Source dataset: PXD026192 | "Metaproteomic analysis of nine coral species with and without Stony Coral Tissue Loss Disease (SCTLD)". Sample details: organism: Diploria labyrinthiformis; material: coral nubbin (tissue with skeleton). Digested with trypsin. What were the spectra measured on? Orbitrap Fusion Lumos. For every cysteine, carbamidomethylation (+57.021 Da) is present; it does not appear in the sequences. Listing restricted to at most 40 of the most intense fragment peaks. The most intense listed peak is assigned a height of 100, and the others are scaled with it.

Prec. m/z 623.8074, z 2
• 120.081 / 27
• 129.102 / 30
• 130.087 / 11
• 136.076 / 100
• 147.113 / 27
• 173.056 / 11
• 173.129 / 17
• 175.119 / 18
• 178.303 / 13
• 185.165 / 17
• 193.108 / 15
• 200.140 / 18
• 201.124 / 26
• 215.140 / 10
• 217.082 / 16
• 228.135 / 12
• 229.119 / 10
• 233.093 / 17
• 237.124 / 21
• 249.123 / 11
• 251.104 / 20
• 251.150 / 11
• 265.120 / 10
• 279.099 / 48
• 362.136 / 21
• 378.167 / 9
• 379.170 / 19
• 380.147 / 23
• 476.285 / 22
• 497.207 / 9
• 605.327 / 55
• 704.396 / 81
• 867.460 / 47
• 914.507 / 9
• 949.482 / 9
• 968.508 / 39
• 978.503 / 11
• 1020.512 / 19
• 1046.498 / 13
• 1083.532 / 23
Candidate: YDTYVETSLR
Probability correct: 0.99
Modified residues: none; Formula: C55H83N13O20; Monoisotopic mass: 1245.5877 Da; Bond coverage: 7 of 9; Stretches of unproven order: T7-L9
Fragment annotation: y1 (175.119), y4 (476.285), y5 (605.327), y6 (704.396), y7 (867.460), y8 (968.508), y9 (1083.532), b2 (279.099), b3 (380.147), b3-H2O (362.136), a2 (251.104), int(SL-CO) (173.129), int(SL) (201.124), int(DT) (217.082), int(VE) (229.119), int(TY-CO) (237.124), int(TY) (265.120), immonium Y (136.076)